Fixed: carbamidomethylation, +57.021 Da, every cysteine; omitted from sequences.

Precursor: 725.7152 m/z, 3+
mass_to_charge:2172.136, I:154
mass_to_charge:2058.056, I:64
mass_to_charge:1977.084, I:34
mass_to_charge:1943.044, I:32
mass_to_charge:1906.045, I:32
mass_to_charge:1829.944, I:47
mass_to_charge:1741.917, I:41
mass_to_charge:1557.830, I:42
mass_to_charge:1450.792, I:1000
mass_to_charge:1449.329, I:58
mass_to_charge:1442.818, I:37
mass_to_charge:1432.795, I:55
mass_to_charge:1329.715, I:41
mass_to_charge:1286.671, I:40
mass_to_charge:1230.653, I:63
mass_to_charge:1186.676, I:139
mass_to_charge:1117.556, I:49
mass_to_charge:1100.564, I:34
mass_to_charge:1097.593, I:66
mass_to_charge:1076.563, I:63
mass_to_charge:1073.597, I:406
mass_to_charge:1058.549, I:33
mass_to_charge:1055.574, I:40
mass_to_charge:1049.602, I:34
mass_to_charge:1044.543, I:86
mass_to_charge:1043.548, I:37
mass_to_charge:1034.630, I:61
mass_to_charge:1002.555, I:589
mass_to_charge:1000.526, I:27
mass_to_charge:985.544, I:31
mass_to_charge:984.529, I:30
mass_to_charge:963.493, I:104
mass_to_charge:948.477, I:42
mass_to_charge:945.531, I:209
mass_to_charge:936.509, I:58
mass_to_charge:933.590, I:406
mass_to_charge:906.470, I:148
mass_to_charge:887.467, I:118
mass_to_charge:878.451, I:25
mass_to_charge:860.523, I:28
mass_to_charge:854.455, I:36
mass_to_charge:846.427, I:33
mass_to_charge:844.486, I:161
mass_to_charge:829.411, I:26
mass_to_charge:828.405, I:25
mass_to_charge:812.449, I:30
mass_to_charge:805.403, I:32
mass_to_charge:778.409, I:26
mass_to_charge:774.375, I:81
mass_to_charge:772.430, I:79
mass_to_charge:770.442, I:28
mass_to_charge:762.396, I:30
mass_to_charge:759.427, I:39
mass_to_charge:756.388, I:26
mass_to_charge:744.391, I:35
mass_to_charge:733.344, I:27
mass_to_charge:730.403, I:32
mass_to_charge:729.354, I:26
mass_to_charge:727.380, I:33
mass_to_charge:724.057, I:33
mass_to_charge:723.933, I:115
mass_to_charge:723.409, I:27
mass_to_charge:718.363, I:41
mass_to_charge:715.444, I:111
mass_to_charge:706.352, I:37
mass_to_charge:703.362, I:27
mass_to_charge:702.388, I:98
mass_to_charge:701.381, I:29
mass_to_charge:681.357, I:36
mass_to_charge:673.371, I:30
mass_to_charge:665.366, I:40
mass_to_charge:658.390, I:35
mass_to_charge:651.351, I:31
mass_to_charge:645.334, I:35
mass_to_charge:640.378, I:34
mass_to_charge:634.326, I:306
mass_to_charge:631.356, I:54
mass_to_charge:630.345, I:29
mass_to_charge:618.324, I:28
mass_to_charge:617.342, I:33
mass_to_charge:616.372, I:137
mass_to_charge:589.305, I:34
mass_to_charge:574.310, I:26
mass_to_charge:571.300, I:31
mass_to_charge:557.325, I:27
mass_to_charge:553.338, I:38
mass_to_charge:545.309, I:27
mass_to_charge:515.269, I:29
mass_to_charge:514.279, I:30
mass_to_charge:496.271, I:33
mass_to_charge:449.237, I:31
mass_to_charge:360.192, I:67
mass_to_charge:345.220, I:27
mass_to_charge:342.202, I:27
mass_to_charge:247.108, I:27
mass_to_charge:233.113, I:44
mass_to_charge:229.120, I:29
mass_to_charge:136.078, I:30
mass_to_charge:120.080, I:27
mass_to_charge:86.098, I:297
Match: RVTLSTTM(ox)GPGLVIDQGSLDV
Certainty: 0.99
Modifications: oxidation on M8 | Calculated monoisotopic mass: 2174.1253 Da | Precursor mass error: -0.7 ppm | Cleavages seen: 12 of 20 | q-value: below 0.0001 | Protein match: Large ribosomal subunit protein uL1 (rplA, C3K2Y6) | Measured neutral mass: 2174.124 Da | Order not shown by the fragments: R1-T6, P10-G11, Q16-S18
Peak annotations:
| m/z | ion |
|---|---|
| 86.098 | immonium L/I |
| 120.080 | b2-NH3²⁺ |
| 233.113 | y2 |
| 640.378 | b6-H2O |
| 658.390 | b6 |
| 665.366 | b13²⁺ |
| 733.344 | y7 |
| 759.427 | b7 |
| 828.405 | y8-H2O |
| 829.411 | y8-H2O+i |
| 846.427 | y8 |
| 906.470 | b8 |
| 963.493 | b9 |
| 1097.593 | y11-H2O |
| 1117.556 | b11 |
| 1230.653 | b12 |
| 1329.715 | b13 |
| 1442.818 | b14 |
| 1557.830 | b15 |
| 1829.944 | b18 |
| 1943.044 | b19 |
| 2058.056 | b20 |
Likely interfering peptide: YTLAGTEVSALLGR [z=2] - b4 449.237, y7 715.444, y8 844.486, y9 945.531, y10 1002.555, y11 1073.597, y12 1186.676

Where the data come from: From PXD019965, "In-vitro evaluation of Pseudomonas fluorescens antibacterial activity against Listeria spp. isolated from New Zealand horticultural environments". Species of origin: Pseudomonas fluorescens. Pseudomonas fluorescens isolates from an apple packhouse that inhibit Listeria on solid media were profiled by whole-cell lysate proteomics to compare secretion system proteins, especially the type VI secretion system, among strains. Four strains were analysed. The sample: material: cells; medium: BHI broth; time: 24 h growth; extract: whole-cell lysate, tryptic digest. Enzymatic digestion was performed using trypsin. The measurements were made on TripleTOF 6600.